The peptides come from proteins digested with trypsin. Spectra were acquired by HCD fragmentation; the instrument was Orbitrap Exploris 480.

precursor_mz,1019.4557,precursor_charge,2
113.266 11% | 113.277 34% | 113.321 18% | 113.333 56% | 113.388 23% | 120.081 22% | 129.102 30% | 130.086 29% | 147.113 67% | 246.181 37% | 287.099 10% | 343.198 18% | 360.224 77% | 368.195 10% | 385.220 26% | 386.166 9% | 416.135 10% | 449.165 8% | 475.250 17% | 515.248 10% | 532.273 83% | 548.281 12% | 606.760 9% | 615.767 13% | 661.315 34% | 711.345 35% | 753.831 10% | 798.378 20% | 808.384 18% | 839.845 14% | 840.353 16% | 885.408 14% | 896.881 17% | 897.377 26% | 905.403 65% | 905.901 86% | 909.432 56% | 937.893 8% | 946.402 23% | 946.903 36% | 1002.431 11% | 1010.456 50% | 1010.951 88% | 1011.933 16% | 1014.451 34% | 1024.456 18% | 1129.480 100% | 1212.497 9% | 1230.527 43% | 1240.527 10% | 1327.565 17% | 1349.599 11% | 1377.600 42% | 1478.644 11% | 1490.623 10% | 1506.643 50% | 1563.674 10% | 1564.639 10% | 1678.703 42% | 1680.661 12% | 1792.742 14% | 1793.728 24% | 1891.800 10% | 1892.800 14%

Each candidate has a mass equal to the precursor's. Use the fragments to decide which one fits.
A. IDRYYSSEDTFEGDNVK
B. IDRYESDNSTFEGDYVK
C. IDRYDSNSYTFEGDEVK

A. b and y ions matched: 29 for A, 10 for B and 10 for C.

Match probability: 99%
Assigned peaks: 120.081 = F immonium | 129.102 = y1-H2O | 130.086 = y1-NH3 | 147.113 = y1 | 246.181 = y2 | 287.099 = internal-GDN | 343.198 = y3-NH3 | 360.224 = y3 | 368.195 = b3-NH3 | 385.220 = b3 | 386.166 = internal-GDNV | 449.165 = internal-FEGD | 475.250 = y4 | 515.248 = y5-NH3 | 532.273 = y5 | 548.281 = b4 | 606.760 = b10-H2O^2 | 615.767 = b10^2 | 661.315 = y6 | 711.345 = b5 | 798.378 = b6 | 808.384 = y7 | 839.845 = b14^2 | 840.353 = b14^2 isotope | 885.408 = b7 | 905.403 = y15^2 | 905.901 = y15^2 isotope | 909.432 = y8 | 937.893 = b16-NH3^2 | 946.402 = b16^2 | 946.903 = b16^2 isotope | 1010.456 = parent-H2O^2 | 1010.951 = parent-NH3^2 | 1014.451 = b8 | 1024.456 = y9 | 1129.480 = b9 | 1230.527 = b10 | 1240.527 = y11 | 1327.565 = y12 | 1349.599 = a11 | 1377.600 = b11 | 1478.644 = a12 | 1490.623 = y13 | 1506.643 = b12 | 1563.674 = b13 | 1792.742 = b15 | 1891.800 = b16 | 1892.800 = b16 isotope